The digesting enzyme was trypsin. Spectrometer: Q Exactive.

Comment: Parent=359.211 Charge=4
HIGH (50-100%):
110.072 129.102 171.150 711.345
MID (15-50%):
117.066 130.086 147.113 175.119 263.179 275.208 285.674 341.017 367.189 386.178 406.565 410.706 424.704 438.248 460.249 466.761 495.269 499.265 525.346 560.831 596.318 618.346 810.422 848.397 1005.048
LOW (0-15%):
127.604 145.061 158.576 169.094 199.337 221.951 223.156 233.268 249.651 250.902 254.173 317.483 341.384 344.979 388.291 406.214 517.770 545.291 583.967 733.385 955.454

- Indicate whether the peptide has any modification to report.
  No modification to report.

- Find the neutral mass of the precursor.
  Neutral mass: 1432.815 Da; formula: (m/z − 1.00728) × 4.

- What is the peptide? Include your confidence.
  {"VVDNRLPDHLKK": 0.99}

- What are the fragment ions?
  m/z 147.113: y1
m/z 275.208: y2
m/z 388.291: y3
m/z 525.346: y4
m/z 263.179: y4^2+
m/z 560.831: y9^2+
m/z 618.346: y10^2+
m/z 129.102: y1-H2O
m/z 130.086: y1-NH3
m/z 171.150: a2
m/z 386.178: internal DNR
m/z 499.265: internal DNRL
m/z 110.072: immonium H

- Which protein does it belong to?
  Small ribosomal subunit protein uS5 C-terminal domain-containing protein (ECC02_001839, A0A7J6YEQ9, Trypanosoma cruzi), residues 330 to 341 (other genes whose proteins hold it: 2).